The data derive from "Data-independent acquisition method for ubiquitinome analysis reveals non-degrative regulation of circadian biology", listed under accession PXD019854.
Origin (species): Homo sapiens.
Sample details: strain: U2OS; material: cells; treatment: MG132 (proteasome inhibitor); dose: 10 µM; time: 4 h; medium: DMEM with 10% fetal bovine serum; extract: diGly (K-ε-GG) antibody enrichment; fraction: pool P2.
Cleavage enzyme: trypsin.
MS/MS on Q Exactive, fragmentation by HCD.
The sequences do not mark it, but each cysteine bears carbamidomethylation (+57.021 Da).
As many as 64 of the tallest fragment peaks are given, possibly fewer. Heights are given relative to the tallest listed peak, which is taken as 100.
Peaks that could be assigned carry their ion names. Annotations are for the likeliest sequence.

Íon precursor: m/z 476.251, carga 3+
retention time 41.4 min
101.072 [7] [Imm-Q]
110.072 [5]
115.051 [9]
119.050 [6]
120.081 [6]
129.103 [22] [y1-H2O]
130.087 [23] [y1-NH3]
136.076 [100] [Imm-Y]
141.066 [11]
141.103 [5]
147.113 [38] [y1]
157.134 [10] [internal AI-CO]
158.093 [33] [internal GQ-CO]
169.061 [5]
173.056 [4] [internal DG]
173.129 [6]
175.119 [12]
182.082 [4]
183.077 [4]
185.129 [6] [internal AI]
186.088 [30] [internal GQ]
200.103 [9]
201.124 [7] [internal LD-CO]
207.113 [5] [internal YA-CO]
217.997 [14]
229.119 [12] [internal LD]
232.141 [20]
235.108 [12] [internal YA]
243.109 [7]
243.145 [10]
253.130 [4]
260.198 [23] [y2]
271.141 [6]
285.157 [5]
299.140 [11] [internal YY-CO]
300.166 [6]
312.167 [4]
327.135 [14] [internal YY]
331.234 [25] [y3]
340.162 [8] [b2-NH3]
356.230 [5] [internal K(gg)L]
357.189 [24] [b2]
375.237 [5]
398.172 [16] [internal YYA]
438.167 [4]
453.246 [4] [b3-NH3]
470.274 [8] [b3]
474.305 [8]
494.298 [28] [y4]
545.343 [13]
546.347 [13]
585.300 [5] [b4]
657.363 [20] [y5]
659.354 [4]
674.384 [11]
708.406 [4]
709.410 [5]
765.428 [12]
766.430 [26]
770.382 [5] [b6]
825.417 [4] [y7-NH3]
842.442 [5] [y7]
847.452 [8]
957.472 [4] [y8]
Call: NK(gg)LDGQYYAIK
Estimated probability: 99%
Alternatives: none in contention
Molecular formula: C64H99N17O20 | Theoretical neutral mass: 1425.7252 Da | Matched intensity: 66% | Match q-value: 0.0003